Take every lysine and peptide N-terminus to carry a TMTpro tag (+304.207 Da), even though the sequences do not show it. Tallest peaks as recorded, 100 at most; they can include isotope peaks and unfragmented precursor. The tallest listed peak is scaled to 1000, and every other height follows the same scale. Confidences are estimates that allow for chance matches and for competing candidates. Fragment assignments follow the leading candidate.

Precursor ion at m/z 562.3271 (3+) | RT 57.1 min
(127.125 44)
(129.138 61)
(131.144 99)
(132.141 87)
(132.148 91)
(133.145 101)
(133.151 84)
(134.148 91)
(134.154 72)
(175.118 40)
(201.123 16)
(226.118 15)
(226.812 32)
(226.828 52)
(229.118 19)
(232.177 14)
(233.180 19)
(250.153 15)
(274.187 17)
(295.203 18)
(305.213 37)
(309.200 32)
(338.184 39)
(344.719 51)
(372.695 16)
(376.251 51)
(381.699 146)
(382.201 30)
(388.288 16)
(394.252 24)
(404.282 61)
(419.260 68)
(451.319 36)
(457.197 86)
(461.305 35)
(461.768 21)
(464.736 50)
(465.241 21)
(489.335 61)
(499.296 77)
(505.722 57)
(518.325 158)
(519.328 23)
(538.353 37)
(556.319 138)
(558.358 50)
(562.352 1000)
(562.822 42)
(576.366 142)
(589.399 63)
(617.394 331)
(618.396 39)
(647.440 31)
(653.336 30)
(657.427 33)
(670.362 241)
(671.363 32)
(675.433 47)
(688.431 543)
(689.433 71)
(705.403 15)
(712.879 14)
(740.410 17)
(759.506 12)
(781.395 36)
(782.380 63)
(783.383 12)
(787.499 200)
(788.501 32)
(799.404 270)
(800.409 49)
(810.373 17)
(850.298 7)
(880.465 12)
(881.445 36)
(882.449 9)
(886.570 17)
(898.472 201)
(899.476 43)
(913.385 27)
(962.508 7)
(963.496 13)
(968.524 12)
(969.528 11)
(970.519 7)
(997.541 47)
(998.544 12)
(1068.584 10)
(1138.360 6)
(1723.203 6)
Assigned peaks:
175.12 y1
274.19 y2
499.30 y4
250.15 y4²⁺
556.32 y5
670.36 y6
799.40 y7
898.47 y8
997.54 y9
1068.58 y10
404.28 b1
461.31 b2
518.33 b3
617.39 b4
688.43 b5
787.50 b6
886.57 b7
653.34 y6-NH3
781.40 y7-H2O
782.38 y7-NH3
880.47 y8-H2O
881.45 y8-NH3
589.40 a4
759.51 a6
201.12 VE-CO internal
226.12 PQ internal
229.12 VE internal
305.21 whole tag
127.13 reporter
129.14 reporter
131.14 reporter
132.14 reporter
132.15 reporter
133.15 reporter
133.15 reporter
134.15 reporter
134.15 reporter
519.33 b3 isotope
618.40 b4 isotope
671.36 y6 isotope
689.43 b5 isotope
783.38 y7-NH3 isotope
788.50 b6 isotope
800.41 y7 isotope
882.45 y8-NH3 isotope
899.48 y8 isotope
998.54 y9 isotope
First choice: VGGVAVVENGPQVR
How sure: near certain
Formula: C67[13C]7H126N20[15N]2O22 | Monoisotopic mass: 1683.9593 Da | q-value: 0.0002 | From protein: Transcription elongation factor GreA/GreB C-terminal domain-containing protein (Bd3631, Q6MHB9) | Organism: Bdellovibrio bacteriovorus

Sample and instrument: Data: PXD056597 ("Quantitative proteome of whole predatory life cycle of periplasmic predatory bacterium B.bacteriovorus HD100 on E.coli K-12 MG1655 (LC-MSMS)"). Species of origin: Bdellovibrio bacteriovorus HD100. The sample: strain: HD100 and K-12 MG1655; material: cell pellet; genotype: wild type; medium: Ca/HEPES buffer. The proteins underwent trypsin digestion. Instrument: Orbitrap Fusion Lumos.